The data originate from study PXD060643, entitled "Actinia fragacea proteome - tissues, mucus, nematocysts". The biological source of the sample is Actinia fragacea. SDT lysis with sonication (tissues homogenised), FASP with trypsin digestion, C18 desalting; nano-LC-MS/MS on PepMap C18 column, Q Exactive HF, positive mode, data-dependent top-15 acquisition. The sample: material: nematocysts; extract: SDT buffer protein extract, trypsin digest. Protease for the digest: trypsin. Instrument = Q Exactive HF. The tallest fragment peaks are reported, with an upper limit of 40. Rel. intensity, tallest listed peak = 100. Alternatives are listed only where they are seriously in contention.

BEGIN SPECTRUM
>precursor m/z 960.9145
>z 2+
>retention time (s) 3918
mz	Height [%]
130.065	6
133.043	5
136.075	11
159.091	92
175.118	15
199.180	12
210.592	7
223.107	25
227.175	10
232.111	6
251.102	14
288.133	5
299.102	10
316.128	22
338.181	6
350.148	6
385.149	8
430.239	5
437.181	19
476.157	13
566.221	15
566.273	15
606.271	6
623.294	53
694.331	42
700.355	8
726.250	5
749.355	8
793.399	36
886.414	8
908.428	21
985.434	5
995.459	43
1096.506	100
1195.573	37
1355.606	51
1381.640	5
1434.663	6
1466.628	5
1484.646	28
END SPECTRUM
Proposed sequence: SYWEC[+57.0215]VTSDVAGPMYR 99%
Modified residues: carbamidomethylation on C5; Elemental formula: C84H121N21O27S2; Precursor mass error: -2.0 ppm; Intensity explained: 87%; Bonds covered: 13 of 15; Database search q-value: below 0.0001; Neutral mass: 1919.814 Da
Peaks accounted for: 133.043 C(cam) immonium, 136.075 Y immonium, 159.091 W immonium, 175.118 y1, 223.107 a2, 251.102 b2, 288.133 int WE-CO, 316.128 int WE, 338.181 y2, 350.148 int YW, 437.181 b3, 476.157 int WEC[+57.0215], 566.221 b4, 566.273 y4, 606.271 y5-NH3, 623.294 y5, 694.331 y6, 726.250 b5, 793.399 y7, 908.428 y8, 995.459 y9, 1096.506 y10, 1195.573 y11, 1355.606 y12, 1466.628 y13-H2O, 1484.646 y13